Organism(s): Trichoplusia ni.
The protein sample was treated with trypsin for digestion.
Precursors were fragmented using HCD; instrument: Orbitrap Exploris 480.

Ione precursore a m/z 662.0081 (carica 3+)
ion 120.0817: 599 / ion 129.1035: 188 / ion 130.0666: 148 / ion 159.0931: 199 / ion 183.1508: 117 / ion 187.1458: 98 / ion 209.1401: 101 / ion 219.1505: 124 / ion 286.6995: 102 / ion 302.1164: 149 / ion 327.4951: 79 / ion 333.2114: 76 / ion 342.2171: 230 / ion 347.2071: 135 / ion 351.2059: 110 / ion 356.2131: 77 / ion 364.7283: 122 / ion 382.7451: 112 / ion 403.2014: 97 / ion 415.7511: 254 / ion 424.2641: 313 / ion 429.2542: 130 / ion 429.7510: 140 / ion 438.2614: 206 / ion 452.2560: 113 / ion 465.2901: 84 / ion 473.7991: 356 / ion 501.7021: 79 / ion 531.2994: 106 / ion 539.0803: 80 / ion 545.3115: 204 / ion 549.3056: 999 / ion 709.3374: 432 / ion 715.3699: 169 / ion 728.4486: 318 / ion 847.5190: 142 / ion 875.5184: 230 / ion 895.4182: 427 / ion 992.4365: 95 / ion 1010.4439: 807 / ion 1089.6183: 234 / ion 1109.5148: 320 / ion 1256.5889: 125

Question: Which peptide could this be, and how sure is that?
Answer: TKRTIQFVDWC[Carbamidomethyl]PTGFK - confident

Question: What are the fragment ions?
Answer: 120.0817 (imm F), 129.1035 (y1-H2O), 159.0931 (imm W), 302.1164 (internal DW), 351.2059 (y3), 356.2131 (b6-NH3^2+), 364.7283 (b6^2+), 403.2014 (internal PTGF), 429.2542 (b7-H2O^2+), 429.7510 (b7-NH3^2+), 438.2614 (b7^2+), 452.2560 (y4), 531.2994 (y5-H2O), 545.3115 (b9^2+), 549.3056 (y5), 709.3374 (y6), 728.4486 (b6), 847.5190 (a7), 875.5184 (b7), 895.4182 (y7), 992.4365 (y8-H2O), 1010.4439 (y8), 1089.6183 (b9), 1109.5148 (y9), 1256.5889 (y10)

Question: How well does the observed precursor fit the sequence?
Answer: Theoretical m/z = 662.0085, thus error = -0.6 ppm.

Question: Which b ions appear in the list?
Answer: b6, b7 and b9.

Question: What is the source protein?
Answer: Tubulin alpha chain (LOC113497986, A0A2H4WW89), residues 337 to 352; it is shared, with other genes numbering 3.